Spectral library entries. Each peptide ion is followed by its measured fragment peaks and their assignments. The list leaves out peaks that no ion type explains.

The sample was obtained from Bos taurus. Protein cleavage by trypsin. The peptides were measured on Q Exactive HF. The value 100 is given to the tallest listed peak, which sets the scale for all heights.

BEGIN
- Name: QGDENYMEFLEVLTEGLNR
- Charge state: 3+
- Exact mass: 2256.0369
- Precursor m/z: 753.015
175.118; 35 y1
459.267; 54 y4
588.309; 31 y5
689.357; 100 y6
690.236; 20 b6-NH3
785.414; 9 y7-NH3
802.443; 67 y7
901.504; 22 y8
950.323; 10 b8-NH3
967.344; 31 b8
1030.553; 35 y9
1114.410; 25 b9
1143.630; 10 y10
1356.552; 12 b11
END
Confidence in the match: 0.90

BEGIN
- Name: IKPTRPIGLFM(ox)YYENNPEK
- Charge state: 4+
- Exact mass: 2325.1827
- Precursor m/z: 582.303
242.186; 27 b2
373.208; 60 y3
432.275; 6 b8++
470.223; 5 y4-NH3
487.250; 12 y4
488.818; 35 b9++
562.352; 73 b10++
601.294; 37 y5
622.367; 9 PTRPIG internal
635.869; 47 b11++
712.328; 20 y6-H2O
717.395; 15 b12++
730.335; 100 y6
893.397; 60 y7
976.627; 7 b9
1056.462; 40 y8
END
Confidence in the match: 0.99